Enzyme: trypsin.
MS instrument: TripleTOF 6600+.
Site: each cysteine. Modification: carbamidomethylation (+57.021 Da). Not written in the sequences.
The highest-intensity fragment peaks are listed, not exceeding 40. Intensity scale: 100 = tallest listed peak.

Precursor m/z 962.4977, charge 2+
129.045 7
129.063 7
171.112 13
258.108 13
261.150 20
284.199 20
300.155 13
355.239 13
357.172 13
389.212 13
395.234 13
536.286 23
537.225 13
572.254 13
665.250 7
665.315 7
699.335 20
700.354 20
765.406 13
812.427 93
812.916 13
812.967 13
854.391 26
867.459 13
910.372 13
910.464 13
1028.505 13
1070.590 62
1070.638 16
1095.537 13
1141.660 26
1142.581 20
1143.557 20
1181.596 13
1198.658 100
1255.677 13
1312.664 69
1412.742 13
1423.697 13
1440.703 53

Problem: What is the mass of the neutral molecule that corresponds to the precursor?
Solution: The calculation (m/z − 1.00728) × 2 returns 1922.981 Da.

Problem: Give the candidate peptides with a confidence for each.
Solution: VALAEQGLNSELYFQNK
Confidence: confident
Lower-ranked matches: n/a

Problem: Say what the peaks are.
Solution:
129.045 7 ?
129.063 7 ?
171.112 13 b2
258.108 13 internal EQ
261.150 20 ?
284.199 20 b3
300.155 13 ?
355.239 13 b4
357.172 13 ?
389.212 13 y3
395.234 13 ?
536.286 23 y4
537.225 13 ?
572.254 13 ?
665.250 7 ?
665.315 7 ?
699.335 20 y5
700.354 20 ?
765.406 13 b8-NH3
812.427 93 y6
812.916 13 ?
812.967 13 ?
854.391 26 ?
867.459 13 ?
910.372 13 ?
910.464 13 ?
1028.505 13 y8
1070.590 62 ?
1070.638 16 ?
1095.537 13 b11-NH3
1141.660 26 ?
1142.581 20 ?
1143.557 20 ?
1181.596 13 ?
1198.658 100 ?
1255.677 13 ?
1312.664 69 y11
1412.742 13 ?
1423.697 13 y12-NH3
1440.703 53 y12

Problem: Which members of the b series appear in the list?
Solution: b2, b3 and b4.